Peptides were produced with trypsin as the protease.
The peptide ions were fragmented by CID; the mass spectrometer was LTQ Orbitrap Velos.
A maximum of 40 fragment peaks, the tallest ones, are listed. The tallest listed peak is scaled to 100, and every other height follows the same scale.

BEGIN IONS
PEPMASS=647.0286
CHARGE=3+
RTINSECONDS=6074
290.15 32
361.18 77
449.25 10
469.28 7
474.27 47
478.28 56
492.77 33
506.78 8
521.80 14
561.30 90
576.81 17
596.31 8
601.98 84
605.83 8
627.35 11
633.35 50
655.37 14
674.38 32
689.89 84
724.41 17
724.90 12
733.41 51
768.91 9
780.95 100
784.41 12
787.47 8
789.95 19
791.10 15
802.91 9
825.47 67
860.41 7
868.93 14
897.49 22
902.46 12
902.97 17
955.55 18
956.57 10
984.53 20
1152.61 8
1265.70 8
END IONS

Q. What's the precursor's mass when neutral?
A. The expression (m/z − 1.00728) × 3 evaluates to 1938.064 Da.

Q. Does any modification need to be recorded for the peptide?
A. No modifications to list.

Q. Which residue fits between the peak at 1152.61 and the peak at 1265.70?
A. With a residue mass of 113.08, leucine or isoleucine (L/I) matches the gap of 113.09.

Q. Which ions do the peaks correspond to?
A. 290.15 y2 | 361.18 y3 | 474.27 y4 | 561.30 y5 | 674.38 y6 | 955.55 y9 | 478.28 y9 2+ | 521.80 y10 2+ | 655.37 b6 | 784.41 b7 | 897.49 b8 | 984.53 b9 | 1152.61 b11 | 1265.70 b12 | 469.28 y9-H2O 2+

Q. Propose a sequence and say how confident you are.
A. PLTTLEEISPALLSLADR - 99%

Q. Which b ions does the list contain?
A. b6, b7, b8, b9, b11 and b12.

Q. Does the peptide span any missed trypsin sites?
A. None were missed.

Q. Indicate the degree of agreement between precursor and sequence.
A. By calculation the m/z is 647.0297, which means an error of -1.7 ppm.